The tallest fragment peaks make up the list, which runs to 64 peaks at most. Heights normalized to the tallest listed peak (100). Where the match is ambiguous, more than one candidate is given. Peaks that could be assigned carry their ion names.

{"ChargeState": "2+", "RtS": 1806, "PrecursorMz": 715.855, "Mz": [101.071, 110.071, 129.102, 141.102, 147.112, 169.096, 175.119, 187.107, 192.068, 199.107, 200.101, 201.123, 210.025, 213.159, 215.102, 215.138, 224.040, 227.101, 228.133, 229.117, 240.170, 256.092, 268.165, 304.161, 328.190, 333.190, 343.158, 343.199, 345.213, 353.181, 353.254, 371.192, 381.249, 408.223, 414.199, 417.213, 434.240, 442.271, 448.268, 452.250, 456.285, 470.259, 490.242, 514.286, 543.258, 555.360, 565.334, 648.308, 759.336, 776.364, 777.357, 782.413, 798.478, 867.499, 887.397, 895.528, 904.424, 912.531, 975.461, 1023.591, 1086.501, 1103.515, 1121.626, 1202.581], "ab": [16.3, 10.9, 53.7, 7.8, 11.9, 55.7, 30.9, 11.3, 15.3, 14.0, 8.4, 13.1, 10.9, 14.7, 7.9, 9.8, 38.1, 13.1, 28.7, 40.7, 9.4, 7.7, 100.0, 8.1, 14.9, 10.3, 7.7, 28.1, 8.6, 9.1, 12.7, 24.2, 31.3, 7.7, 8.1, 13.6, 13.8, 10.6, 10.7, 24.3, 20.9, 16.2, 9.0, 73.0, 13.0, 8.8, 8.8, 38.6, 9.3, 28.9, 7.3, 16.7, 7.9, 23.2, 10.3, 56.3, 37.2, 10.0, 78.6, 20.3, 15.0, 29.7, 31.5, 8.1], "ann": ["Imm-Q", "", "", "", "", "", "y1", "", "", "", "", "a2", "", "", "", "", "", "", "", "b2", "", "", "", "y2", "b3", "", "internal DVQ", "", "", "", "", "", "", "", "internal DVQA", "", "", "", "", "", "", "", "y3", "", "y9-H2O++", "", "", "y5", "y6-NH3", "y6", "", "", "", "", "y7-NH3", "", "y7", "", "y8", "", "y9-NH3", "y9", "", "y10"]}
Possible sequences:
  IDVQAQQGTWER (0.99)
PTMs: none; Molecular formula: C61H95N19O21; Calculated monoisotopic mass: 1429.6950 Da; Backbone bonds with an ion: 9 of 11; Order not shown by the fragments: I1-D2, G8-T9
Probable second peptide in the scan: LETRPANIKPEPGSVLVAPR (3+, m/z 715.41): y5 (555.360), b7 (782.413), y8 (798.478), y9 (895.528), b9 (1023.591), y11 (1121.626)

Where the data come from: Peptides were generated by digestion with trypsin. Recorded on Q Exactive HF.